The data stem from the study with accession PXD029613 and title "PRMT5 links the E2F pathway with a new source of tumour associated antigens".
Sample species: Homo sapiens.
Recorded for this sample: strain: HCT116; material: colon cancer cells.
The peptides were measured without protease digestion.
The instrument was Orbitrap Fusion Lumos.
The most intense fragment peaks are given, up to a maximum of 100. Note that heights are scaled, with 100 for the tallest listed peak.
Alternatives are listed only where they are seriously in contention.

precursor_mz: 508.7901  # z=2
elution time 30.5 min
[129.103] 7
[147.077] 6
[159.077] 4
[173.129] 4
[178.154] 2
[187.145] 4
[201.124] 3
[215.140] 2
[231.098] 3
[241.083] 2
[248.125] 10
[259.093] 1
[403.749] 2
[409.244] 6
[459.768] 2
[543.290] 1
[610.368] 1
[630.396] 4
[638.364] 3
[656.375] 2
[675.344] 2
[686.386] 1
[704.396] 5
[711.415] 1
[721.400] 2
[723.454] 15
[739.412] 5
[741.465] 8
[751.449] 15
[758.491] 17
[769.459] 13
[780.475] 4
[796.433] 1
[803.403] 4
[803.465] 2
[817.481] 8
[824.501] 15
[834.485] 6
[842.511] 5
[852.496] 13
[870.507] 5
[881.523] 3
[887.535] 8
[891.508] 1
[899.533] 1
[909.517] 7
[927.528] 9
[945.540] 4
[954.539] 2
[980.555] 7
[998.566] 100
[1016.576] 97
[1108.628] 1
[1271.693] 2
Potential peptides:
* EEKRLITGA (0.99)
Mods: none
Calculated mass: 1015.5662 Da
Precursor error: -0.6 ppm
Bond coverage: 8 of 8
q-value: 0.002
Source protein: WD repeat-containing protein 3 (WDR3, Q9UNX4)
Position in protein: 202-210
Species: Homo sapiens
Matched peaks:
y2: 147.077
a2: 231.098
b2-H2O: 241.083
y3: 248.125
b2: 259.093
b4: 543.290
y6: 630.396
b5-H2O: 638.364
b5: 656.375
y7-NH3: 741.465
b6-H2O: 751.449
y7: 758.491
b6: 769.459
a7: 842.511
b7-H2O: 852.496
b7: 870.507
y8: 887.535
a8: 899.533
b8-H2O: 909.517
b8: 927.528
parent: 1016.576